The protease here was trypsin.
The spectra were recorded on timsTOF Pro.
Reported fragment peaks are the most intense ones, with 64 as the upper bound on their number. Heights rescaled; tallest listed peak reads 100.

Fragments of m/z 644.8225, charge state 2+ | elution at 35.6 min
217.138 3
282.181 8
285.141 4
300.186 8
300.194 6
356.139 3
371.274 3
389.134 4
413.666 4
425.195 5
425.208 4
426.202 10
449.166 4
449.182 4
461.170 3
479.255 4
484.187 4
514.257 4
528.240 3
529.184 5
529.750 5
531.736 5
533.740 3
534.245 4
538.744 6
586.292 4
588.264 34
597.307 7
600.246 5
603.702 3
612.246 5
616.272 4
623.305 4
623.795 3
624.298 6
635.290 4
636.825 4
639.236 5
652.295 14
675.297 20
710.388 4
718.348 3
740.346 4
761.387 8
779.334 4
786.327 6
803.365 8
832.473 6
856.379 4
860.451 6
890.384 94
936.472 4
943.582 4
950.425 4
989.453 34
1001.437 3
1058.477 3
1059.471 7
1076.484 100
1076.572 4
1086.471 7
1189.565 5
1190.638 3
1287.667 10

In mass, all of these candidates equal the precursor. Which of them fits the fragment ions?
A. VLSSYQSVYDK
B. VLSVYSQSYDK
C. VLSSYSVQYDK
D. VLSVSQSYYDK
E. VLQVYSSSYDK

Option: D; peptide: VLSVSQSYYDK. Matched b and y ion counts: 6 for A, 7 for B, 6 for C, 10 for D and 4 for E.

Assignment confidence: 0.99
Peaks accounted for: 1076.48 (y9) | 890.38 (y7) | 989.45 (y8) | 588.26 (y4) | 675.30 (y5) | 282.18 (b3-H2O) | 803.37 (y6) | 1059.47 (y9-NH3) | 300.19 (b3) | 786.33 (y6-NH3) | 538.74 (y9++) | 1189.57 (y10) | 529.75 (y9-H2O++) | 425.21 (y3) | 586.29 (y10-H2O++) | 1058.48 (y9-H2O)